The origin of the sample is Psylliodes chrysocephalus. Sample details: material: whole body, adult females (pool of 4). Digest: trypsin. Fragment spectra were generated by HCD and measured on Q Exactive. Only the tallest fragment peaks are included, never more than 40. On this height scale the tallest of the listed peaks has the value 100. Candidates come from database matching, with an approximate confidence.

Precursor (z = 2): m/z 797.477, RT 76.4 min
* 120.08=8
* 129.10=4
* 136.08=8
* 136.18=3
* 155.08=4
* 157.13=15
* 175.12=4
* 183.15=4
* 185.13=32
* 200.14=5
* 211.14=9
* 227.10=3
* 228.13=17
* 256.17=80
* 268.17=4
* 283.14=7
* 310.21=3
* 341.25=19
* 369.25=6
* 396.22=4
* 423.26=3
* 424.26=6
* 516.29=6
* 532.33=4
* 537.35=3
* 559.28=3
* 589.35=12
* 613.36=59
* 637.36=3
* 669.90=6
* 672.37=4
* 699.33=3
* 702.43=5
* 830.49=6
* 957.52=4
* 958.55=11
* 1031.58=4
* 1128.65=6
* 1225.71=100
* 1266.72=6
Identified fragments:
- 175.12: y1 +R
- 532.33: y4 +PLF
- 589.35: y5 +G
- 702.43: y6 +L
- 830.49: y7 +Q
- 958.55: y8 +Q
- 1128.65: y10 +GI
- 1225.71: y11 +P
- 613.36: y11(2+)
- 669.90: y12(2+) +I
- 185.13: b2 +LA
- 256.17: b3 +A
- 369.25: b4 +I
- 157.13: a2
- 341.25: a4
- 155.08: int. PG
- 183.15: int. IP-28
- 211.14: int. IP
- 268.17: int. IPG
- 396.22: int. PGIQ
- 637.36: int. PGIQQL
- 120.08: F immonium
Rank 1: LAAIPGIQQLGPLFR 99%
Elemental formula: C75H124N20O18
Theoretical neutral mass: 1592.9402 Da
Bond coverage: 10 of 14
Source protein: Coatomer subunit gamma (PSYICH_LOCUS15667, A0A9P0DBH8)
Organism: Psylliodes chrysocephalus
Measured neutral mass: 1592.939 Da